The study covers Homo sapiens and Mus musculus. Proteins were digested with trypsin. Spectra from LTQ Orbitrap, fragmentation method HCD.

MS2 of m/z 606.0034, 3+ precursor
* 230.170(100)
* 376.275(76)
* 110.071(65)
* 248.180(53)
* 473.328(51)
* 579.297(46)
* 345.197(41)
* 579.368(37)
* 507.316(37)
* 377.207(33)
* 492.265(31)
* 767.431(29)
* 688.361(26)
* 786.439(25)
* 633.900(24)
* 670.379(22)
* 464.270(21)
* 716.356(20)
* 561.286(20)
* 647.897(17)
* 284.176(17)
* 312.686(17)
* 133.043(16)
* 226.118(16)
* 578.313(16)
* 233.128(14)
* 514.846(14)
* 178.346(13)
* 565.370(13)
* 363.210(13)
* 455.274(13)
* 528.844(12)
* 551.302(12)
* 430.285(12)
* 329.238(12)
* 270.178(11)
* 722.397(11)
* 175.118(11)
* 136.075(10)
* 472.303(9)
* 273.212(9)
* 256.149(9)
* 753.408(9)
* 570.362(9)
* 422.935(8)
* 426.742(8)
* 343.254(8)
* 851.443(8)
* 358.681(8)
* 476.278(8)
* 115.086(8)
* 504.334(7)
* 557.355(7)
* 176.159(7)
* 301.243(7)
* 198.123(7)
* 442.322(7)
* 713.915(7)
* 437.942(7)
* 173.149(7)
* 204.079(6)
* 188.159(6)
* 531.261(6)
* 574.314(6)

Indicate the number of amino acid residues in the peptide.
It contains 11 residues.

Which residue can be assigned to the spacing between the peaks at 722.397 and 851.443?
Observed difference: 129.046. Matching residue: glutamate (E). Residue mass: 129.043.

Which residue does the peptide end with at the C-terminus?
Residue: lysine (K).

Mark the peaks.
376.275: y1; 504.334: y2; 722.397: y3; 851.443: y4; 343.254: b1; 430.285: b2; 284.176: b3++; 312.686: b4++; 753.408: b5; 377.207: b5++; 426.742: b6++; 110.071: imm. H; 230.170: cleaved tag

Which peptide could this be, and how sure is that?
[TMT6plex]-ISHGEVLEW[Dioxidation]QK[TMT6plex]
Assignment confidence: good
Other candidates: n/a

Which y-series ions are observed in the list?
y1, y2, y3 and y4.

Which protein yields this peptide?
Serrate RNA effector molecule homolog (SRRT, Q9BXP5, Homo sapiens), residues 654 to 664 (shared; other genes: 1).